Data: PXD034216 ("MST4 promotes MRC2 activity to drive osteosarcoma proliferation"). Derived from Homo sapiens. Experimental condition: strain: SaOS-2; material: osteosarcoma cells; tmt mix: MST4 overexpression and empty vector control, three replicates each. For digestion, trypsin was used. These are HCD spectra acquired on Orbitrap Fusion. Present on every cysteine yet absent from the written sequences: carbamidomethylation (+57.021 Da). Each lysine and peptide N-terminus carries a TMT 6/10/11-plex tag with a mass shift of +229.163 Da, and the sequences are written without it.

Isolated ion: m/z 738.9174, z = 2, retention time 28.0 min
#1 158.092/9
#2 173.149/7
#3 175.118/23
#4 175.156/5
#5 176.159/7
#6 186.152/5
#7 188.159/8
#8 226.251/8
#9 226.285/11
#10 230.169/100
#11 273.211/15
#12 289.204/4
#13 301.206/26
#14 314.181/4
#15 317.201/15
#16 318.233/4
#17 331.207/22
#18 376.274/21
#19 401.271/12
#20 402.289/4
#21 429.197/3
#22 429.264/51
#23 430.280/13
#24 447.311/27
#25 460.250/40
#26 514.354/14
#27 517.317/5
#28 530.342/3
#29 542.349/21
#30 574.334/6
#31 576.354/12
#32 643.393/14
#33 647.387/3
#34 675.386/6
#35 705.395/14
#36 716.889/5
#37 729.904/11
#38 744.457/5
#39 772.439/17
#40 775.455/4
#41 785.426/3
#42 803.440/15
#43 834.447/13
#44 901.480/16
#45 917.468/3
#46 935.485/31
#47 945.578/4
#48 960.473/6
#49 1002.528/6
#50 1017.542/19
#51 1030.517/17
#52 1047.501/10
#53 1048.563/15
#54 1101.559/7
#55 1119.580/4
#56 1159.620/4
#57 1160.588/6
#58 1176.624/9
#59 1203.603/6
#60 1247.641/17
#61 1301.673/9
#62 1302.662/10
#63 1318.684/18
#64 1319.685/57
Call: AQITEEEAK (99%)
Modified residues: only the fixed ones | Error: -2.3 ppm | Share of listed intensity explained: 52% | Bond coverage: 8 of 8 | Protein match: Merlin (NF2, P35240) | Position in protein: 388-396 | Order not shown by the fragments: none
Fragment assignments: [(230.169, "tag ion"), (429.264, "b2"), (935.485, "y6"), (447.311, "y2"), (301.206, "b1"), (376.274, "y1"), (542.349, "b3"), (772.439, "b5"), (1030.517, "b7"), (901.480, "b6"), (273.211, "a1"), (1048.563, "y7"), (514.354, "a3"), (643.393, "b4"), (705.395, "y4"), (430.280, "y2-NH3"), (576.354, "y3"), (401.271, "a2"), (1176.624, "y8"), (1101.559, "b8"), (1002.528, "a7"), (917.468, "y6-H2O")]